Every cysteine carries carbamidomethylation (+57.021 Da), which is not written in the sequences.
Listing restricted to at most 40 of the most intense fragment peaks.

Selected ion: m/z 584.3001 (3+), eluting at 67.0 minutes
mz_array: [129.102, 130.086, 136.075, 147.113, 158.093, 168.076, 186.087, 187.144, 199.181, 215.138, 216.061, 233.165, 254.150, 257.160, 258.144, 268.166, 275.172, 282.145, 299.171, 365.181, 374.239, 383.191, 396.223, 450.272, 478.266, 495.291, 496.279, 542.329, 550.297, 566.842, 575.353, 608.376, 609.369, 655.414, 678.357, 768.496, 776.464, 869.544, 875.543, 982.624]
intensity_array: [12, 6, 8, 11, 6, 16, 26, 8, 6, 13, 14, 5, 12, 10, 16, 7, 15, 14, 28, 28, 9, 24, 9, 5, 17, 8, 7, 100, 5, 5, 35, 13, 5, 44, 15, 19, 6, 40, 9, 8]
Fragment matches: 158.09 y1-NH3 | 199.18 a2 | 396.22 y7++ | 550.30 y4 | 678.36 y6
Top candidate: IISM[Oxidation]QQGADIGAVFER, probability 60%
Precursor neutral mass: 1749.878 Da

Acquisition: Peptides were produced with trypsin as the protease. Instrument: Q Exactive HF-X (fragmentation by HCD).